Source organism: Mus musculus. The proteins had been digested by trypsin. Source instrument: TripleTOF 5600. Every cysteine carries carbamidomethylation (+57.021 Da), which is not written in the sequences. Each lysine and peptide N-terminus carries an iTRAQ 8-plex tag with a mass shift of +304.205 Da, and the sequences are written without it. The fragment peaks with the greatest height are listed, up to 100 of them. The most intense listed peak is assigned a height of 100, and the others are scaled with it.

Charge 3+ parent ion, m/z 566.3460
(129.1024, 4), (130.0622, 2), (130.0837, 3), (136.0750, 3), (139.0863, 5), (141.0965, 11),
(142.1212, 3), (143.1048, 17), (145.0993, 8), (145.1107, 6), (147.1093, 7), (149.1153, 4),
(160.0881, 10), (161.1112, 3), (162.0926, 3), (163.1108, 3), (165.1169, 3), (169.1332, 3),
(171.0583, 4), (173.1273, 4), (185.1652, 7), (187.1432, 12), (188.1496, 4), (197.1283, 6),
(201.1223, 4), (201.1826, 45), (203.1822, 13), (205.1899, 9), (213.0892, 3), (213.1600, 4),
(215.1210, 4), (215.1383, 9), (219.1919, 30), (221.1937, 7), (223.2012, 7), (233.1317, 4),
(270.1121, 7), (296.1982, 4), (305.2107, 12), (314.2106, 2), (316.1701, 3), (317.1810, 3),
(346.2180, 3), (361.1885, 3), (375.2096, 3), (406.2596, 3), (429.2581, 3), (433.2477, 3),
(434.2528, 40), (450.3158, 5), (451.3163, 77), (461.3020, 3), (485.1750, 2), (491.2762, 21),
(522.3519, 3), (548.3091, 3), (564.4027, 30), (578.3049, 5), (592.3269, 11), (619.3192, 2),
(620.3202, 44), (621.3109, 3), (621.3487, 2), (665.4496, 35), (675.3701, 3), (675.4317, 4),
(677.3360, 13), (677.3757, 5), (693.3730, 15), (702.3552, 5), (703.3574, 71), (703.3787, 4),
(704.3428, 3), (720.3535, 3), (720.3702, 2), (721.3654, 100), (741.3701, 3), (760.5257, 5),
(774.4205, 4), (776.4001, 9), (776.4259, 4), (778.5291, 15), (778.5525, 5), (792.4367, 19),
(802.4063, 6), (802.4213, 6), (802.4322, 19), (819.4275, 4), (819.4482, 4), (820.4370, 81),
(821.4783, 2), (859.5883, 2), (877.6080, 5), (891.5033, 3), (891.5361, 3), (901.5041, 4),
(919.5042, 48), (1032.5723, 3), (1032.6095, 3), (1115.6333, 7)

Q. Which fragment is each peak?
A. 173.13 internal TV-CO, 185.17 internal VL-CO, 187.14 internal LT-CO, 197.13 internal LT-H2O, 201.12 internal TV, 213.16 internal VL, 215.14 internal LT, 305.21 whole tag, 406.26 a1, 434.25 b1, 451.32 y1, 491.28 b2, 564.40 y2, 592.33 a3, 620.32 b3, 665.45 y3, 693.37 a4, 703.36 b4-H2O, 721.37 b4, 760.53 y4-H2O, 778.53 y4, 792.44 a5, 802.42 b5-H2O, 820.44 b5, 859.59 y5-H2O, 877.61 y5, 891.50 a6, 901.50 b6-H2O, 919.50 b6, 1032.57 b7, 1115.63 b8-H2O

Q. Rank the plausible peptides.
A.
1. EGETVVLTLK - secure

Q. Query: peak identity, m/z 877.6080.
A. m/z 877.6080 is identified as y5, representing the last 5 residues (VLTLK), charge 1+.

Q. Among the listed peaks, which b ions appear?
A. b1, b2, b3, b4, b5, b6 and b7.